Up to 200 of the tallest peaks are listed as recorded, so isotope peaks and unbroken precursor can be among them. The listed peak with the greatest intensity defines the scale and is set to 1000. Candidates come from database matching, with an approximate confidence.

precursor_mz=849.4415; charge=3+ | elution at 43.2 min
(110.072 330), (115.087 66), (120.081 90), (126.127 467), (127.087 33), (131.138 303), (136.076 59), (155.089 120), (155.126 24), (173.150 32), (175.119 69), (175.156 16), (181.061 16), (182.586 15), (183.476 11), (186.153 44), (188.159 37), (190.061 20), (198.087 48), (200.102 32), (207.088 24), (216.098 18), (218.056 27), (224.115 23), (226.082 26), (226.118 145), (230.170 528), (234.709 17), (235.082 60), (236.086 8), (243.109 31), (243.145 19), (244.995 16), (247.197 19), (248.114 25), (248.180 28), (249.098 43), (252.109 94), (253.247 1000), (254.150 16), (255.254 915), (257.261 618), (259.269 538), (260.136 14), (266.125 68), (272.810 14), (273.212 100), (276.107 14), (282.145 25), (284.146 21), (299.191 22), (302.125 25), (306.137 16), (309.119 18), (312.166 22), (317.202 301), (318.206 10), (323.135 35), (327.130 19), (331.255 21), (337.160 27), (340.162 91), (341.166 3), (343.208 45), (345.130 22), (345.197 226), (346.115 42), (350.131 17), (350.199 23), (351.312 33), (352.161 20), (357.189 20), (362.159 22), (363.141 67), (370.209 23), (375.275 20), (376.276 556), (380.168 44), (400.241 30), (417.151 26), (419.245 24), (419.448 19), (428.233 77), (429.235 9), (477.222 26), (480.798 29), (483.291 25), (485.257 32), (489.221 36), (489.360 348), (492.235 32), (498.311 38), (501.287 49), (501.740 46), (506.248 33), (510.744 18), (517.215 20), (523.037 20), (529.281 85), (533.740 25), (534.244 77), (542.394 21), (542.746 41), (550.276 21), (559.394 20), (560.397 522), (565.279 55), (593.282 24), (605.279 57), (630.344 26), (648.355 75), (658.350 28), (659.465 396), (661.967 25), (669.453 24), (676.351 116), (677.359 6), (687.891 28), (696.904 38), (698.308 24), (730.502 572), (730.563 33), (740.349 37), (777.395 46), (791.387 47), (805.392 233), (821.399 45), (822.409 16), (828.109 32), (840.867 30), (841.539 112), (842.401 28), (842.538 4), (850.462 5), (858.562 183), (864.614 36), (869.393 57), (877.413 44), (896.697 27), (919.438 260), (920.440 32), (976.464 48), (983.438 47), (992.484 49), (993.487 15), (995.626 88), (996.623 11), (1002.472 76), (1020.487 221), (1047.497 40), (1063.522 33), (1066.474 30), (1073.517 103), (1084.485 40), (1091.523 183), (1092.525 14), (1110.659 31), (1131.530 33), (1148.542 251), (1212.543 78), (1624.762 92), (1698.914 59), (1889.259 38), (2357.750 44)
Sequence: (tmt)-DM(ox)TFENTAGPQNHQAVALK(tmt) (confidence 99%)
PTMs: a TMT 6/10/11-plex tag on the N-terminus, oxidation on M2 and a TMT 6/10/11-plex tag on K19 | Calculated monoisotopic mass: 2545.3001 Da | Matched intensity: 53% | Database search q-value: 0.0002 | Species: Pisum sativum | Observed mass: 2545.303 Da | Residues the ladder does not order: A8-G9, P10-N12
Fragment annotation: 730.502 is y5+; 376.276 is y1+; 230.170 is tag ion; 560.397 is y3+; 126.127 is tag reporter; 659.465 is y4+; 489.360 is y2+; 110.072 is H immonium; 131.138 is tag reporter; 317.202 is a1+; 919.438 is b6-CH4SO+; 1148.542 is b9-CH4SO+; 805.392 is b5-CH4SO+; 345.197 is b1+; 1020.487 is b17-H2O++; 1091.523 is b8-CH4SO+; 858.562 is y6+; 226.118 is int AGP; 676.351 is b4-CH4SO+; 841.539 is y6-NH3+; 1624.762 is b13-CH4SO+; 340.162 is int PQN; 120.081 is F immonium; 995.626 is y7+; 529.281 is b3-CH4SO+; 1212.543 is b9+; 428.233 is b2-CH4SO+; 869.393 is b5+; 605.279 is int PQNHQ; 565.279 is a3+; 983.438 is b6+; 380.168 is int QNH; 1084.485 is b7+; 498.311 is y7++; 740.349 is b4+; 920.440 is b6-CH4SO+ isotope; 828.109 is parent-CH4SO+++; 492.235 is b2+; 1066.474 is b7-H2O+; 687.891 is y11-NH3++; 337.160 is int HQA; 477.222 is int PQNH; 593.282 is b3+; 370.209 is int QAVA; 1092.525 is b8-CH4SO+ isotope; 996.623 is y7+ isotope; 318.206 is a1+ isotope; 429.235 is b2-CH4SO+ isotope; 677.359 is b4-CH4SO+ isotope; 842.538 is y6-NH3+ isotope; 341.166 is int PQN isotope

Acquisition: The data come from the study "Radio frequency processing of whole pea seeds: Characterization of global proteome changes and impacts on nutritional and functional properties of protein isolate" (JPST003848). The material is from Lathyrus oleraceus subsp. oleraceus. Experimental condition: material: seed protein isolate. Digestion was done with trypsin. MS/MS acquired on Q Exactive.